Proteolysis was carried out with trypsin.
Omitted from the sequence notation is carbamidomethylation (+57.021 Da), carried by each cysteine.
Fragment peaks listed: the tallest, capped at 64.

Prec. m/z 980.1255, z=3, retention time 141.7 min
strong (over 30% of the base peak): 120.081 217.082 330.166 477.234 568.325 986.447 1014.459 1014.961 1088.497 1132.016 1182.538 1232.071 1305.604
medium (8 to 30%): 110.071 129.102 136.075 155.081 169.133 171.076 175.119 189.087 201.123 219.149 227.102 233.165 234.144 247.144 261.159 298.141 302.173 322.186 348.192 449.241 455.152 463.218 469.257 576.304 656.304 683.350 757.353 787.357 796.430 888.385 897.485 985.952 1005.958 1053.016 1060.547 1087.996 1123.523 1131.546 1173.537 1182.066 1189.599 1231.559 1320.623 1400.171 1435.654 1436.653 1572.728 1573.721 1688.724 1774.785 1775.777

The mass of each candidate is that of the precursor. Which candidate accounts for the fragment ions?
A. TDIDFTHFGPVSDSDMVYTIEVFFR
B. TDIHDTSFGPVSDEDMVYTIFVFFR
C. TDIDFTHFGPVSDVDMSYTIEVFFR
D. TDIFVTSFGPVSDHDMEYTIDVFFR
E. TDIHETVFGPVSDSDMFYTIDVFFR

Answer: D

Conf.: 0.99
Assignments: immonium H = 110.071 | immonium F = 120.081 | immonium Y = 136.075 | internal GP = 155.081 | y1 = 175.119 | a2 = 189.087 | internal VT = 201.123 | b2 = 217.082 | internal FV-CO = 219.149 | internal IF-CO = 233.165 | internal FV = 247.144 | internal IF = 261.159 | a3 = 302.173 | y2 = 322.186 | b3 = 330.166 | internal FVT = 348.192 | y7++ = 449.241 | internal SDHD = 455.152 | y3 = 469.257 | b4 = 477.234 | y4 = 568.325 | b5 = 576.304 | y5 = 683.350 | y6 = 796.430 | y7 = 897.485 | y16++ = 985.952 | y16++ 13C = 986.447 | y17-NH3++ = 1005.958 | y17++ = 1014.459 | y8 = 1060.547 | y18++ = 1087.996 | y20-NH3++ = 1173.537 | y9 = 1189.599 | y21++ = 1231.559 | y10 = 1320.623 | y11 = 1435.654 | y11 13C = 1436.653 | y12 = 1572.728 | y12 13C = 1573.721 | y14 = 1774.785 | y14 13C = 1775.777